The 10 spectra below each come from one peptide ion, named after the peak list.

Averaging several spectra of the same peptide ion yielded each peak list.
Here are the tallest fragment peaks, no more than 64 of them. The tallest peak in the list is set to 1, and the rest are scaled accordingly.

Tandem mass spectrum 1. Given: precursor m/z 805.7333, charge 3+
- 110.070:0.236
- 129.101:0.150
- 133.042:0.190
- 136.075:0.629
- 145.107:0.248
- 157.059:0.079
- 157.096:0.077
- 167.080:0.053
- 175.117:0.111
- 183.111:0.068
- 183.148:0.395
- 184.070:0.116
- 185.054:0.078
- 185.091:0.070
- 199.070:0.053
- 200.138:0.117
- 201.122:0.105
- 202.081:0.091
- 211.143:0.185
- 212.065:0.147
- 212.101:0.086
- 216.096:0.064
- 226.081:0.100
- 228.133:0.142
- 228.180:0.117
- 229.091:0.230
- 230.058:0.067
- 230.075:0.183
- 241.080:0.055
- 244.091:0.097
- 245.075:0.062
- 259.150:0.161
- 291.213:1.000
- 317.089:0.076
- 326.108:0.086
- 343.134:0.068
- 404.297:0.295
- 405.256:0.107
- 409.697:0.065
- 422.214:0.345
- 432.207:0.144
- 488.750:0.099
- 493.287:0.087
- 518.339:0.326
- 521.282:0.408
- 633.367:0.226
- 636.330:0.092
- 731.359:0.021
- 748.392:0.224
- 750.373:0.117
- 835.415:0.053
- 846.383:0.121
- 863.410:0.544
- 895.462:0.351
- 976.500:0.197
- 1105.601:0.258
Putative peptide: [+144.1021]-NYVNNNIC[+57.0215]SSPIFDDNIK[+144.1021] (99%)
Matched intensity: 74%
Bond coverage: 12 of 17
Ions assigned: {"133.042": "C(cam) immonium", "136.075": "Y immonium", "145.107": "tag ion", "157.096": "internal-SP-CO", "167.080": "internal-SP-H2O", "183.148": "internal-PI-CO", "185.091": "internal-SP", "200.138": "internal-NI-CO", "202.081": "internal-DN-CO", "211.143": "internal-PI", "228.133": "internal-NI", "229.091": "internal-NN", "230.075": "internal-DN", "259.150": "b1", "291.213": "y1", "343.134": "internal-NNN", "404.297": "y2", "422.214": "b2", "493.287": "a3", "518.339": "y3", "521.282": "b3", "633.367": "y4", "731.359": "b5-H2O", "748.392": "y5", "835.415": "a6", "846.383": "b6-NH3", "863.410": "b6", "895.462": "y6", "976.500": "b7", "1105.601": "y8"}

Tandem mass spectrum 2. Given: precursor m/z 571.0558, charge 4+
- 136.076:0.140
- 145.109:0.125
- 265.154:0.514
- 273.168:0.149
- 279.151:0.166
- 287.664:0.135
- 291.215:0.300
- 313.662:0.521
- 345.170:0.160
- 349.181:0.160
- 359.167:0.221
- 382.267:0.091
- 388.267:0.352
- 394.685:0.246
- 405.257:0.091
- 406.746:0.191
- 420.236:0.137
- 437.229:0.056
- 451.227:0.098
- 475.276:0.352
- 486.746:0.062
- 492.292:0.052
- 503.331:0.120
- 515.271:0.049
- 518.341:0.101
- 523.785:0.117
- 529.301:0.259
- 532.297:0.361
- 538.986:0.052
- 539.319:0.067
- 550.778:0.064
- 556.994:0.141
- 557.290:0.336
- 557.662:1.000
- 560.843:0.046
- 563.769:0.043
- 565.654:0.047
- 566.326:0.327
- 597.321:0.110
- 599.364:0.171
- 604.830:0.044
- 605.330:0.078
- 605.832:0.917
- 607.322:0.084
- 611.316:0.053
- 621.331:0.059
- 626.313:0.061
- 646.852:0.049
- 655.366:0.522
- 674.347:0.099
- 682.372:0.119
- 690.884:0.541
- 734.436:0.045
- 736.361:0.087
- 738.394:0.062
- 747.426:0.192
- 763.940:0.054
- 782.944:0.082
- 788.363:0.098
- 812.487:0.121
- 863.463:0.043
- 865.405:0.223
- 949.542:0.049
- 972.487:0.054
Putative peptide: [+144.1021]-QFHC[+57.0215]ALAVFNHGRPNPK[+144.1021] (99%)
Matched intensity: 57%
Bond coverage: 14 of 16
Ions assigned: {"145.109": "tag ion", "273.168": "b1", "279.151": "b3++", "291.215": "y1", "359.167": "b4++", "388.267": "y2", "394.685": "b5++", "406.746": "y6++", "420.236": "b2", "451.227": "b6++", "475.276": "y7++", "486.746": "b7++", "523.785": "y8-NH3++", "529.301": "a3", "532.297": "y8++", "557.290": "b3", "597.321": "y9-NH3++", "599.364": "y4", "605.832": "y9++", "621.331": "y15+++", "646.852": "y10-NH3++", "655.366": "y10++", "682.372": "y11-NH3++", "690.884": "y11++", "747.426": "y12++", "782.944": "y13++", "788.363": "b5", "812.487": "y6", "949.542": "y7", "972.487": "b7"}

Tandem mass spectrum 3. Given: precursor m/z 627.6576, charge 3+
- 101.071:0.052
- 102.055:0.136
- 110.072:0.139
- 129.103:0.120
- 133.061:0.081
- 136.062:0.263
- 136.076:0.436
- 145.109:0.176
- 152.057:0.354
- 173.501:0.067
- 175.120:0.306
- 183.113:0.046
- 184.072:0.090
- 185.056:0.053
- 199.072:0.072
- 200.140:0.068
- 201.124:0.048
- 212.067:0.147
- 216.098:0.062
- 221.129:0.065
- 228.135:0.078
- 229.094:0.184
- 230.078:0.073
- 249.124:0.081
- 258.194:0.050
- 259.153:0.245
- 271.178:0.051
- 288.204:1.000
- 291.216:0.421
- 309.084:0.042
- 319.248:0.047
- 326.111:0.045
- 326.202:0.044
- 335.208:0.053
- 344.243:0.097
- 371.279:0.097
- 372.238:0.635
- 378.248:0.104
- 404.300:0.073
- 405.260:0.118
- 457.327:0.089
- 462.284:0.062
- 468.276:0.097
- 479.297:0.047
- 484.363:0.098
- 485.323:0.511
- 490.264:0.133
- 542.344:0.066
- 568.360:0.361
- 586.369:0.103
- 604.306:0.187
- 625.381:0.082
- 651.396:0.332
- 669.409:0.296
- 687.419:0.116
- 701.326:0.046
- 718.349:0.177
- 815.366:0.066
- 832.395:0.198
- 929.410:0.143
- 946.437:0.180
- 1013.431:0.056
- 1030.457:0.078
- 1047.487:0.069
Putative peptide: [+144.1021]-NIITTFTNNNNSDIR (99%)
Matched intensity: 57%
Bond coverage: 13 of 14
Ions assigned: {"145.109": "tag ion", "175.120": "y1", "216.098": "internal-TN", "221.129": "internal-TF-CO", "229.094": "internal-NN", "249.124": "internal-TF", "259.153": "b1", "271.178": "y2-NH3", "288.204": "y2", "344.243": "a2", "372.238": "b2", "457.327": "a3", "485.323": "b3", "490.264": "y4", "568.360": "b4-H2O", "586.369": "b4", "604.306": "y5", "669.409": "b5-H2O", "687.419": "b5", "701.326": "y6-NH3", "718.349": "y6", "815.366": "y7-NH3", "832.395": "y7", "929.410": "y8-NH3", "946.437": "y8", "1030.457": "y9-NH3", "1047.487": "y9"}

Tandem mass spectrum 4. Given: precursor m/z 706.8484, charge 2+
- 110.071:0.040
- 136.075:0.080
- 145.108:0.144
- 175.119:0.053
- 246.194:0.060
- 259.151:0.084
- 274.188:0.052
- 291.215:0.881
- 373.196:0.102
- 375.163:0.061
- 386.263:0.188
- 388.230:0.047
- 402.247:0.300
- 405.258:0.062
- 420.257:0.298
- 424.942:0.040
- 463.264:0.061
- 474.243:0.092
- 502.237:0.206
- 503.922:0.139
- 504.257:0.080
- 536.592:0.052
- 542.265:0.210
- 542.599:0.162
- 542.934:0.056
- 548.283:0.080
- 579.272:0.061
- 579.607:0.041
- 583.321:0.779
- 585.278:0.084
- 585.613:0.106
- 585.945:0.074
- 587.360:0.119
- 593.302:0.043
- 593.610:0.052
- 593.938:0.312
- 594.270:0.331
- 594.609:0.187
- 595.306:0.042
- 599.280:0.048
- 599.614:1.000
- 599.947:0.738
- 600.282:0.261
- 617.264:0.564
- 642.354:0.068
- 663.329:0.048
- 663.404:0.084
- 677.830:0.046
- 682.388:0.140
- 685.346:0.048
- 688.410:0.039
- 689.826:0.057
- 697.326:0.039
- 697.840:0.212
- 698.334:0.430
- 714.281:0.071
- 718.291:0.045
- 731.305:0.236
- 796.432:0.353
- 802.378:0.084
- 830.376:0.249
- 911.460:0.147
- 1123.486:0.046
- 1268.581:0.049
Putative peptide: [+144.1021]-NNEDNVYEK[+144.1021] (99%)
Matched intensity: 50%
Bond coverage: 8 of 8
Ions assigned: {"136.075": "Y immonium", "145.108": "tag ion", "259.151": "b1", "274.188": "y1-NH3", "291.215": "y1", "373.196": "b2", "402.247": "y2-H2O", "420.257": "y2", "474.243": "a3", "502.237": "b3", "583.321": "y3", "617.264": "b4", "682.388": "y4", "697.840": "precursor-H2O++", "698.334": "precursor-NH3++", "714.281": "b5-NH3", "731.305": "b5", "796.432": "y5", "802.378": "a6", "830.376": "b6", "911.460": "y6"}

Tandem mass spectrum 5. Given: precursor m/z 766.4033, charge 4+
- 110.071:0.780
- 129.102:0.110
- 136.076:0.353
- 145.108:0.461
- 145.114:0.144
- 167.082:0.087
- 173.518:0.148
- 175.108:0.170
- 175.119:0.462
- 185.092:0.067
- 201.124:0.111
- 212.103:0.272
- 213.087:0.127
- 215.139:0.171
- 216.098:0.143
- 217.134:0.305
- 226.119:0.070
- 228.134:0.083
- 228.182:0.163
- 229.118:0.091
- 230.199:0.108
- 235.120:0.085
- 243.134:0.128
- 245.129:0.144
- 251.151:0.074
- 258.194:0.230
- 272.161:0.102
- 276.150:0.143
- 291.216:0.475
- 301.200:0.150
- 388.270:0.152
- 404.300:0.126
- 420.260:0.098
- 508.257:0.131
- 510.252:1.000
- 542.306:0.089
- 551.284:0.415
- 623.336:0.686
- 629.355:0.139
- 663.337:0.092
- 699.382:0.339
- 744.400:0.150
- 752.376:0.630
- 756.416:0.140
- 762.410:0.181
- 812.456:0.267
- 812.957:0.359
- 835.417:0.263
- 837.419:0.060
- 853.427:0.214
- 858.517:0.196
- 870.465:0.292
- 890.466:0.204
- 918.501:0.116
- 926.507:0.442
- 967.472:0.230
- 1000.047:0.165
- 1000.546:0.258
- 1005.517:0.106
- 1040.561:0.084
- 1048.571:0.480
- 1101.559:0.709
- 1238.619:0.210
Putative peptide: [+144.1021]-MYALETNPFLDLK[+144.1021]HPNFNGHFIR (99%)
Matched intensity: 72%
Bond coverage: 14 of 22
Ions assigned: {"110.071": "H immonium", "136.076": "Y immonium", "145.108": "tag ion", "175.119": "y1", "201.124": "internal-LD-CO", "212.103": "internal-NP", "215.139": "internal-LE-CO", "216.098": "internal-TN", "217.134": "internal-PF-CO", "229.118": "internal-LD", "235.120": "internal-HP", "243.134": "internal-LE", "245.129": "internal-PF", "276.150": "b1", "510.252": "b3", "551.284": "y9++", "623.336": "b4", "629.355": "y5", "699.382": "y16+++", "752.376": "b5", "812.456": "y12++", "812.957": "y12++ 13C", "835.417": "b6-H2O", "853.427": "b6", "858.517": "internal-PFLDLK[+144.1021]", "890.466": "y7", "926.507": "y14++", "967.472": "b7", "1000.047": "y15++", "1000.546": "y15++ 13C", "1048.571": "y16++", "1101.559": "y9", "1238.619": "y10"}

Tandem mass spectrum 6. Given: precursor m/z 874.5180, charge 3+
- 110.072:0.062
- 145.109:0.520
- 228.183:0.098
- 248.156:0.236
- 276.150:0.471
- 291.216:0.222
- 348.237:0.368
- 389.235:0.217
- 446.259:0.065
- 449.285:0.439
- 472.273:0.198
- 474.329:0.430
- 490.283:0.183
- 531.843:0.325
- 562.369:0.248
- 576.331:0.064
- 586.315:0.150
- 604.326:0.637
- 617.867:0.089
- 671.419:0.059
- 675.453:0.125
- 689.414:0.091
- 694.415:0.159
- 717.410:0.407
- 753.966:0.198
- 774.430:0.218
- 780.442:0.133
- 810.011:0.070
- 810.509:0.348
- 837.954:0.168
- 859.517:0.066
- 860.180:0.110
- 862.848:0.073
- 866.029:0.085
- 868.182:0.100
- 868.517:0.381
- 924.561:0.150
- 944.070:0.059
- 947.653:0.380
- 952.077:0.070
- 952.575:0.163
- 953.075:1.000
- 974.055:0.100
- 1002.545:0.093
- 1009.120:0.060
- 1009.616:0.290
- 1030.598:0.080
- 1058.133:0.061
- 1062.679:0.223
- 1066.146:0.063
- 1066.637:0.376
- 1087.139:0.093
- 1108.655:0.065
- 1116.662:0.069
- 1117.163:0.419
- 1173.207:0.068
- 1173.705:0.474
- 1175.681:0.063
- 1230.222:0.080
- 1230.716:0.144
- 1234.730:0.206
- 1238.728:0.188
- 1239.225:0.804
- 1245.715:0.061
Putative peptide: [+144.1021]-MLTNIGVELK[+144.1021]GDDK[+144.1021]LLTGK[+144.1021] (99%)
Matched intensity: 82%
Bond coverage: 16 of 18
Ions assigned: {"145.109": "tag ion", "248.156": "a1", "276.150": "b1", "291.216": "y1", "348.237": "y2", "389.235": "b2", "449.285": "y3", "472.273": "b3-H2O", "474.329": "y6++", "490.283": "b3", "531.843": "y7++", "562.369": "y4", "576.331": "a4", "586.315": "b4-H2O", "604.326": "b4", "617.867": "y9++", "675.453": "y5", "689.414": "a5", "694.415": "b10++", "717.410": "b5", "753.966": "y10++", "774.430": "b6", "780.442": "b12++", "810.509": "y11++", "837.954": "b13++", "866.029": "y12-H2O++", "868.517": "precursor-H2O+++", "924.561": "y13++", "944.070": "y14-H2O++", "947.653": "y6", "953.075": "y14++", "974.055": "b14++", "1002.545": "b8", "1009.616": "y15++", "1030.598": "b15++", "1058.133": "y16-NH3++", "1062.679": "y7", "1066.637": "y16++", "1087.139": "b16++", "1108.655": "y17-NH3++", "1117.163": "y17++", "1173.705": "y18++", "1234.730": "y9"}

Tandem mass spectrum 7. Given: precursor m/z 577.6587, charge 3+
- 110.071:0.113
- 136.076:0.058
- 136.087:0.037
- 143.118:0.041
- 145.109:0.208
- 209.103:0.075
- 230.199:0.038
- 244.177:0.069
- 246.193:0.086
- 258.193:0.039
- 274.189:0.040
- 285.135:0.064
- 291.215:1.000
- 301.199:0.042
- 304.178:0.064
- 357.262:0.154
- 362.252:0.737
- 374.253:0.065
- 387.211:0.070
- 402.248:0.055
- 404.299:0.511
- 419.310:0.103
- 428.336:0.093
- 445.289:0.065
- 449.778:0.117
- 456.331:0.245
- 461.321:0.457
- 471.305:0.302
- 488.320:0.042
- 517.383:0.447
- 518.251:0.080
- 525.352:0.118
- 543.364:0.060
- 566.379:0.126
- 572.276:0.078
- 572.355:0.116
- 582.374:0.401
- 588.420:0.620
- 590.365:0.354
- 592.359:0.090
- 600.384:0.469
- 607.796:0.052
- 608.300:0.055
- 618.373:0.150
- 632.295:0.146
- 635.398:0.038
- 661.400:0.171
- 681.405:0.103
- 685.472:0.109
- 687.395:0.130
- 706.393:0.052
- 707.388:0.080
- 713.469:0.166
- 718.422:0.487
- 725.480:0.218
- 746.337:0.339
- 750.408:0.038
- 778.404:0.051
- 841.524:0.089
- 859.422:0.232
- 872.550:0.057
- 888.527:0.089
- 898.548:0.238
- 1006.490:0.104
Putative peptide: [+144.1021]-NQMNNLFHAILK[+144.1021] (99%)
Matched intensity: 39%
Bond coverage: 10 of 11
Ions assigned: {"110.071": "H immonium", "145.109": "tag ion", "274.189": "y1-NH3", "291.215": "y1", "387.211": "b2", "404.299": "y2", "517.383": "y3", "518.251": "b3", "572.276": "b8++", "588.420": "y4", "607.796": "b9++", "608.300": "b9++ 13C", "632.295": "b4", "725.480": "y5", "746.337": "b5", "859.422": "b6", "872.550": "y6", "1006.490": "b7"}

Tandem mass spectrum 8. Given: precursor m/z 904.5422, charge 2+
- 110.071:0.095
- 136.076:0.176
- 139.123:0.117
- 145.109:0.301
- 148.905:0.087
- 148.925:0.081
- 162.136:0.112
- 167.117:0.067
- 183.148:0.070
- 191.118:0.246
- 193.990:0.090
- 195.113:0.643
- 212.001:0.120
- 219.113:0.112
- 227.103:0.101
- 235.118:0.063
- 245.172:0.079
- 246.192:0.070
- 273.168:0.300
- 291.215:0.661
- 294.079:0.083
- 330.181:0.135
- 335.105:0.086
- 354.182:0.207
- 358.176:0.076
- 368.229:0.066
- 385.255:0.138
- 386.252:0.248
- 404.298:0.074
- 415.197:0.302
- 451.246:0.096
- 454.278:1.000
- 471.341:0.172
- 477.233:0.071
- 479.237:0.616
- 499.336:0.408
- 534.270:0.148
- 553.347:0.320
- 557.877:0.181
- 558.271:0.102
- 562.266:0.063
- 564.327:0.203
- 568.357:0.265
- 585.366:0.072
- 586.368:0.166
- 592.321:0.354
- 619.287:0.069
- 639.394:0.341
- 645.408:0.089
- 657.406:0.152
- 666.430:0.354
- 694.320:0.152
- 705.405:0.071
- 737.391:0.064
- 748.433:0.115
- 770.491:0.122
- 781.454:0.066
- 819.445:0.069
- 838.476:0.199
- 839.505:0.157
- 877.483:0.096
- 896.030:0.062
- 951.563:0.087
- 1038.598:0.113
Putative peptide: [+144.1021]-QLISALSLGDLVYK[+144.1021] (99%)
Matched intensity: 49%
Bond coverage: 13 of 13
Ions assigned: {"136.076": "Y immonium", "145.109": "tag ion", "245.172": "a1", "273.168": "b1", "291.215": "y1", "386.252": "b2", "454.278": "y2", "471.341": "a3", "499.336": "b3", "553.347": "y3", "568.357": "b4-H2O", "586.368": "b4", "639.394": "b5-H2O", "657.406": "b5", "666.430": "y4", "770.491": "b6", "781.454": "y5", "838.476": "y6", "839.505": "b7-H2O", "896.030": "precursor-NH3++", "951.563": "y7", "1038.598": "y8"}

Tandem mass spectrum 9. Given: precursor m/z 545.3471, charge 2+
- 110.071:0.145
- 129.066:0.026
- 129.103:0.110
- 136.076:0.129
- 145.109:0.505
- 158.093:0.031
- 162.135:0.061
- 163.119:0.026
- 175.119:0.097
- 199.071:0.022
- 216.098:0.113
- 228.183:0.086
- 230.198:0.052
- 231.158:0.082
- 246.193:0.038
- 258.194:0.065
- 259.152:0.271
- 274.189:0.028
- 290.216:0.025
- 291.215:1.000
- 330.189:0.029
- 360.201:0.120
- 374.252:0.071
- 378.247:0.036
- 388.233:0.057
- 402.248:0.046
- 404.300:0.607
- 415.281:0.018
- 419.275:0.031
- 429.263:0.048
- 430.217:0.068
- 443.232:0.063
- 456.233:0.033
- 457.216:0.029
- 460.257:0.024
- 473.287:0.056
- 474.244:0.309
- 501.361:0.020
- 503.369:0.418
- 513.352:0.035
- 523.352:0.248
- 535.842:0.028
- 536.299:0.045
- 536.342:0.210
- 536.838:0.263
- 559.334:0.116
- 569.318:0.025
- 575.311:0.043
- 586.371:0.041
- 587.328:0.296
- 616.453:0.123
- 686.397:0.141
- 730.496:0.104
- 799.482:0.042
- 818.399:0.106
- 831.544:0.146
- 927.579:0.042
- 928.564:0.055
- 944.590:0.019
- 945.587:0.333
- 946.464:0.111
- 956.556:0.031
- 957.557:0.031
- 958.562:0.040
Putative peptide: [+144.1021]-NTNIVLK[+144.1021] (99%)
Matched intensity: 65%
Bond coverage: 6 of 6
Ions assigned: {"145.109": "tag ion", "216.098": "internal-TN", "231.158": "a1", "259.152": "b1", "274.189": "y1-NH3", "291.215": "y1", "360.201": "b2", "404.300": "y2", "456.233": "b3-H2O", "457.216": "b3-NH3", "474.244": "b3", "503.369": "y3", "536.342": "precursor-H2O++", "536.838": "precursor-NH3++", "559.334": "a4", "569.318": "b4-H2O", "587.328": "b4", "616.453": "y4", "686.397": "b5", "730.496": "y5", "799.482": "b6", "831.544": "y6"}

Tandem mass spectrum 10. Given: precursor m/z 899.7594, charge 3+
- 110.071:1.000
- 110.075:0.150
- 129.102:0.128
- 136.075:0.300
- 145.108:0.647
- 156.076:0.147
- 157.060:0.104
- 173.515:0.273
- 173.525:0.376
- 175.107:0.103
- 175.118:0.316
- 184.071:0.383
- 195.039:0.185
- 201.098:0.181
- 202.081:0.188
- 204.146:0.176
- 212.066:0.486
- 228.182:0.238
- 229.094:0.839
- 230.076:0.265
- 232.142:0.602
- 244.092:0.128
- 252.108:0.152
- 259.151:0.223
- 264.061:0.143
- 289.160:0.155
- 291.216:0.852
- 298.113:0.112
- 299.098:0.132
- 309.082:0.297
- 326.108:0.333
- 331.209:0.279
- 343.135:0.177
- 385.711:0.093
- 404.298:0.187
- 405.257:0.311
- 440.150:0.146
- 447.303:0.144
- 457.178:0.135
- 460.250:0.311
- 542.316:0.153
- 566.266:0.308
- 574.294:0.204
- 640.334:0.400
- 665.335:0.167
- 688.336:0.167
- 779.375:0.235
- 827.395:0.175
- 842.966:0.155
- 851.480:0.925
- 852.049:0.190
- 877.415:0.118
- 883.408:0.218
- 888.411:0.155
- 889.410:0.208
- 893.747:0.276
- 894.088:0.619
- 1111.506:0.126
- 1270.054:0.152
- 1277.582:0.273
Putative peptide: [+144.1021]-SVENNNNQC[+57.0215]VDNNK[+144.1021]NVYNNR (99%)
Matched intensity: 34%
Bond coverage: 12 of 19
Ions assigned: {"136.075": "Y immonium", "145.108": "tag ion", "175.118": "y1", "204.146": "a1", "232.142": "b1", "289.160": "y2", "331.209": "b2", "343.135": "internal-NNN", "457.178": "internal-NNNN", "460.250": "b3", "566.266": "y4", "574.294": "b4", "640.334": "y9++", "665.335": "y5", "688.336": "b5", "779.375": "y6", "827.395": "y12++", "893.747": "precursor-H2O+++", "894.088": "precursor-NH3+++"}

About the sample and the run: Species of origin: Plasmodium falciparum. Fragmentation used: HCD.